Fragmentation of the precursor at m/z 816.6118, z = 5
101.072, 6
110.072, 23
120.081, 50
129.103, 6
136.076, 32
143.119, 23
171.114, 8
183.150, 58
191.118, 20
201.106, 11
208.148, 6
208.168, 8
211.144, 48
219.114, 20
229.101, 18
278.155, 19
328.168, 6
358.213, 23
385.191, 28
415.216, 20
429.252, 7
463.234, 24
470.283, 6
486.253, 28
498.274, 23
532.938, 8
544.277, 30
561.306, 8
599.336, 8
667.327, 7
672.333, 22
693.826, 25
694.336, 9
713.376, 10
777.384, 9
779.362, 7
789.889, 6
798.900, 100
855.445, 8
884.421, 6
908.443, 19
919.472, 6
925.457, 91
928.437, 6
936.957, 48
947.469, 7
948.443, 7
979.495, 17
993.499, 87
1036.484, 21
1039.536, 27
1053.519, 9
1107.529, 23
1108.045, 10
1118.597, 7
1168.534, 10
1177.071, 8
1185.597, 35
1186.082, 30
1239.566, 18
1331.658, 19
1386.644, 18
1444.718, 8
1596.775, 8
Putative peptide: AFITHGGANGIYEAIYHGIPMVGIPLFADQPDNIAHMK [99%]
Theoretical neutral mass: 4078.0233 Da; Matched intensity: 88%; Bond coverage: 19 of 37; From protein: UDP-glucuronosyltransferase 2B7 (UGT2B7, P16662); Protein's organism: Homo sapiens; Observed mass: 4078.023 Da
Assignments:
101.072, 6 (Imm-Q)
110.072, 23 (Imm-H)
120.081, 50 (Imm-F)
129.103, 6 (y1-H2O)
136.076, 32 (Imm-Y)
143.119, 23 (int. GI-CO)
171.114, 8 (int. GI)
183.150, 58 (int. IP-CO)
191.118, 20 (a2)
201.106, 11 (int. PM-CO)
208.148, 6 (?)
208.168, 8 (?)
211.144, 48 (int. IP)
219.114, 20 (b2)
229.101, 18 (int. PM)
278.155, 19 (y2)
328.168, 6 (int. PMV)
358.213, 23 (int. PLF)
385.191, 28 (int. PMVG)
415.216, 20 (y3)
429.252, 7 (int. PLFA)
463.234, 24 (y8^2+)
470.283, 6 (?)
486.253, 28 (y4)
498.274, 23 (int. PMVGI)
532.938, 8 (y14^3+)
544.277, 30 (int. PLFAD)
561.306, 8 (?)
599.336, 8 (y5)
667.327, 7 (?)
672.333, 22 (int. PLFADQ)
693.826, 25 (y12^2+)
694.336, 9 (?)
713.376, 10 (y6)
777.384, 9 (?)
779.362, 7 (?)
789.889, 6 (y14-H2O^2+)
798.900, 100 (y14^2+)
855.445, 8 (y15^2+)
884.421, 6 (?)
908.443, 19 (b17^2+)
919.472, 6 (?)
925.457, 91 (y8)
928.437, 6 (b18-NH3^2+)
936.957, 48 (b18^2+)
947.469, 7 (?)
948.443, 7 (?)
979.495, 17 (?)
993.499, 87 (b19^2+)
1036.484, 21 (y9-NH3)
1039.536, 27 (b11)
1053.519, 9 (y9)
1107.529, 23 (b21^2+)
1108.045, 10 (?)
1118.597, 7 (?)
1168.534, 10 (y10)
1177.071, 8 (b23-NH3^2+)
1185.597, 35 (b23^2+)
1186.082, 30 (?)
1239.566, 18 (y11)
1331.658, 19 (b13)
1386.644, 18 (y12)
1444.718, 8 (?)
1596.775, 8 (y14)

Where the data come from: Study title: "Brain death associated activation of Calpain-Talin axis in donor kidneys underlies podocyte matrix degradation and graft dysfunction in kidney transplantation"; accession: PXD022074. The sample material stems from Homo sapiens. Conditions of this sample: run type: fraction series; material: kidney cortex biopsy, pooled; fraction: gel slice 13. Enzymatic digestion was performed using trypsin. Mass spectrometer: Q Exactive HF.